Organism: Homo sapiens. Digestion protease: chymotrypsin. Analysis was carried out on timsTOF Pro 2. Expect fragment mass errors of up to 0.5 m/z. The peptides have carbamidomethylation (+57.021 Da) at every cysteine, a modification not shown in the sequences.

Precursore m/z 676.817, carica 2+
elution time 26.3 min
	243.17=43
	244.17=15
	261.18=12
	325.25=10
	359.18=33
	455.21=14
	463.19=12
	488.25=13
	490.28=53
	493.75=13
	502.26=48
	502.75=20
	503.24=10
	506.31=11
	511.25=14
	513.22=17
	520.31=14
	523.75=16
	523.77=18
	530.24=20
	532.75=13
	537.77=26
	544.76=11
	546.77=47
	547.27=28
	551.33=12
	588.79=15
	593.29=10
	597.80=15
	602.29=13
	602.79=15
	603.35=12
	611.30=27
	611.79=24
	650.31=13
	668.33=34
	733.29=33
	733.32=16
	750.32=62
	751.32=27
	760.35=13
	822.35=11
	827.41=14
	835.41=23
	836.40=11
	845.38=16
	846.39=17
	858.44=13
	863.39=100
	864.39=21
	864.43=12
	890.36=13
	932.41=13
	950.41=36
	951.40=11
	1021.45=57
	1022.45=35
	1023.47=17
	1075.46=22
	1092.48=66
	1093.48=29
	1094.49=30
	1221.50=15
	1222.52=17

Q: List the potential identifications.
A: DKDGNGYISAAEL
ID confidence: 0.99
Other candidates: none found

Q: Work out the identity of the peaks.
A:
y2: 261.18
y5: 490.28
y6: 603.35
b2: 244.17
b3: 359.18
b5: 530.24
b7: 750.32
b8: 863.39
b9: 950.41
b10: 1021.45
b11: 1092.48
b11²⁺: 546.77
b12: 1221.50
y2-H2O: 243.17
b5-NH3: 513.22
b7-NH3: 733.29
b8-H2O: 845.38
b8-NH3: 846.39
b9-H2O: 932.41
b11-NH3: 1075.46
a8: 835.41
b7 isotope: 751.32
b8 isotope: 864.39
b9 isotope: 951.40
b10 isotope: 1022.45
b11 isotope: 1093.48

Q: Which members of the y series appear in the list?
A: y2, y5 and y6.